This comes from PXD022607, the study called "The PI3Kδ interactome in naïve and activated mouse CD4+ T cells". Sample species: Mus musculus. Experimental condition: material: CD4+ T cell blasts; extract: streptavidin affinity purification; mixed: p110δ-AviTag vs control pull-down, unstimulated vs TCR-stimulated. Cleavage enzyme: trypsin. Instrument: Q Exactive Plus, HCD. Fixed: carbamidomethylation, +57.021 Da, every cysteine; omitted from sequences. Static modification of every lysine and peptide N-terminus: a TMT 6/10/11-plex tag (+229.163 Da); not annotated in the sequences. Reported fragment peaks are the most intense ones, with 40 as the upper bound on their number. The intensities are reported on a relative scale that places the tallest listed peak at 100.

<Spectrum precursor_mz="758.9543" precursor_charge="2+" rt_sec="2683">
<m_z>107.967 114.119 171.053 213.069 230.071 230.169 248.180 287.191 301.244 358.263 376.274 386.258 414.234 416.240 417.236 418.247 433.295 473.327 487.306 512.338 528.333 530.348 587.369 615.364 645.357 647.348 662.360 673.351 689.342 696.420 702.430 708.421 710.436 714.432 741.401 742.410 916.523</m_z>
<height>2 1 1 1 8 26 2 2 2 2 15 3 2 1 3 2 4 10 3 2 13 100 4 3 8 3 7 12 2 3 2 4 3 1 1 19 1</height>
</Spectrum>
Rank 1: GVTQVTTQPK [99%]
Error: -5.7 ppm
Species: Mus musculus
Order taken from the database: none
Ion assignments:
376.274	y1
473.327	y2
702.430	y4
287.191	b1
386.258	b2
487.306	b3
615.364	b4
714.432	b5
916.523	b7
696.420	b5-H2O
358.263	a2
587.369	a4
230.169	intact tag